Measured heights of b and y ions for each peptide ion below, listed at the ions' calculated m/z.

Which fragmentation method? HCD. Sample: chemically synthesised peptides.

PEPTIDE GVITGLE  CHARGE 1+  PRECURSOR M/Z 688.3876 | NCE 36
148.0604 18 y1
261.1445 49 y2
270.1812 13 b3
371.2289 6 b4
428.2504 100 b5
541.3344 69 b6
631.3661 8 y6

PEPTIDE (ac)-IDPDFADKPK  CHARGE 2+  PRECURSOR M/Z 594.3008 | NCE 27
147.1128 2 y1
244.1656 11 y2
271.1288 10 b2
372.2605 9 y3
410.7136 2 y7^2
459.2400 100 y8^2
483.2086 3 b4
487.2875 3 y4
516.7535 45 y9^2
558.3246 8 y5
630.2770 2 b5
701.3141 1 b6
705.3930 7 y6
820.4199 5 y7
917.4727 20 y8
1032.4996 8 y9

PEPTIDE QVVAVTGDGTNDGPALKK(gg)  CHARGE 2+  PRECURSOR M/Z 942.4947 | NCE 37
228.1343 100 b2
261.1557 45 y1
327.2027 55 b3
389.2507 96 y2
398.2398 55 b4
497.3082 9 b5
502.3347 39 y3
670.4246 50 y5
727.4461 97 y6
842.4730 16 y7
956.5160 15 y8
1114.5851 37 y10
1229.6121 10 y11
1286.6335 26 y12
1387.6812 47 y13
1486.7496 11 y14
1557.7867 14 y15

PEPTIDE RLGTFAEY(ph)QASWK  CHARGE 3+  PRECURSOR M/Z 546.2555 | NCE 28
147.1128 25 y1
333.1921 16 y2
420.2242 31 y3
428.2616 31 b4
491.2613 31 y4
496.1997 4 y7^2
531.7183 11 y8^2
575.3300 100 b5
619.3198 19 y5
646.3671 61 b6
775.4097 35 b7
862.3495 44 y6
991.3921 32 y7
1018.4394 5 b8
1062.4292 11 y8

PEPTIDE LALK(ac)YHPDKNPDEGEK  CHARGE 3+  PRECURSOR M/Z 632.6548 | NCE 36
147.1128 75 y1
185.1284 43 b2
333.1768 29 y3
462.2195 34 y4
564.7620 17 y10^2
633.2914 34 y11^2
674.2991 54 y6
788.3421 16 y7
799.8759 34 y13^2
856.4179 37 y14^2
891.9365 44 y15^2
916.4371 23 y8
1128.5167 100 y10
1265.5757 9 y11
1428.6390 5 y12

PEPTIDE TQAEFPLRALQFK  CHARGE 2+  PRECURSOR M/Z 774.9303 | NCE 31
147.1128 20 y1
230.1135 100 b2
294.1812 44 y2
301.1506 40 b3
422.2398 9 y3
430.1932 30 b4
486.8031 5 y8^2
507.7720 5 b9^2
535.3239 4 y4
560.3373 14 y9^2
564.3140 2 b10^2
577.2617 8 b5
606.3610 5 y5
624.8586 5 y10^2
628.3433 7 b11^2
660.3771 24 y11^2
701.8775 2 b12^2
724.4064 11 y12^2
762.4621 7 y6
875.5461 4 y7
943.4996 5 b8
972.5989 83 y8
1014.5367 5 b9
1119.6674 43 y9
1127.6207 18 b10
1248.7100 26 y10
1255.6793 33 b11
1319.7471 59 y11
1402.7478 10 b12

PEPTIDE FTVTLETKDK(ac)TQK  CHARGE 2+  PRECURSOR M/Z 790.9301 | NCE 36
147.1128 46 y1
249.1234 100 b2
275.1714 17 y2
376.2191 17 y3
449.2395 12 b4
546.3246 62 y4
566.8140 12 y9^2
617.3379 36 y10^2
661.3515 55 y5
666.8721 13 y11^2
789.4465 44 y6
890.4942 82 y7
1019.5367 74 y8
1132.6208 60 y9
1233.6685 84 y10

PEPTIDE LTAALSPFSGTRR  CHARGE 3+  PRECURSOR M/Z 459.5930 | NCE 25
215.1390 9 b2
357.2133 1 b4
410.7249 4 y7^2
454.2408 11 y8^2
510.7829 15 y9^2
546.3015 24 y10^2
581.8200 100 y11^2
632.3439 34 y12^2

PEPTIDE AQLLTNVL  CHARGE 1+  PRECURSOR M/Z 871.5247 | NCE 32
200.1030 78 b2
231.1703 4 y2
313.1870 100 b3
345.2133 1 y3
426.2711 15 b4
446.2609 4 y4
527.3188 11 b5
641.3617 6 b6
672.4291 1 y6
740.4301 19 b7